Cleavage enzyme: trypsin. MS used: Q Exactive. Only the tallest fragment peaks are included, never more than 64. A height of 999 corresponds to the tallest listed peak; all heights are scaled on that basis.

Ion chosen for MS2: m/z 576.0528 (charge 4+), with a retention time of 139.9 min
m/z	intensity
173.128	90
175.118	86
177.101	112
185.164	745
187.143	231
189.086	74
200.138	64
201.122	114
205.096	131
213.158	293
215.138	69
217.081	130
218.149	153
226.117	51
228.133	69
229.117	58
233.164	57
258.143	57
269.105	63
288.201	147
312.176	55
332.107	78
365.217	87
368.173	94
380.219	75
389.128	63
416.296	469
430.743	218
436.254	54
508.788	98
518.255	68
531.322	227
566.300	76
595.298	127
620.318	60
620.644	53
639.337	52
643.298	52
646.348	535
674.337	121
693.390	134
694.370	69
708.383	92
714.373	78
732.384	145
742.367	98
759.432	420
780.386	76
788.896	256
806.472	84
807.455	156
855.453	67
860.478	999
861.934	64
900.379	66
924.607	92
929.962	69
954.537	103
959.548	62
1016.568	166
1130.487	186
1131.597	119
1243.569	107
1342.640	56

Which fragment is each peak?
416.296 (y3 +LRK), 531.322 (y4 +D), 646.348 (y5 +D), 759.432 (y6 +L), 380.219 (y6^2), 860.478 (y7 +T), 430.743 (y7^2), 959.548 (y8 +V), 1016.568 (y9 +G), 508.788 (y9^2), 1131.597 (y10 +D), 566.300 (y10^2), 674.337 (y12^2 +SE), 929.962 (y17^2), 213.158 (b2 +VL), 694.370 (b7), 807.455 (b8 +L), 1342.640 (b13), 200.138 (y3-NH3^2), 185.164 (a2), 173.128 (int(VT-CO)), 187.143 (int(TL-CO)), 189.086 (int(SE-CO)), 201.122 (int(VT)), 215.138 (int(TL)), 217.081 (int(SE)), 228.133 (int(GGL)), 229.117 (int(LD)), 258.143 (int(GVT)), 269.105 (int(MH)), 332.107 (int(SED)), 368.173 (int(VMH)), 389.128 (int(SEDG))

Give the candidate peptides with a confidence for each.
1) VLVMHGGLFSEDGVTLDDLRK (almost certain, 99%)

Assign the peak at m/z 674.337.
Peak m/z 674.337 -> y12^2: the last 12 residues (SEDGVTLDDLRK), charge 2+.

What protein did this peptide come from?
Serine/threonine-protein phosphatase (PPP5C, A0A671WSR5), residues 340 to 360.

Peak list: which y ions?
y3, y4, y5, y6, y7, y8, y9, y10, y12 and y17.

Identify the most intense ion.
The peak at m/z 860.478 is y7: the last 7 residues (TLDDLRK), charge 1+.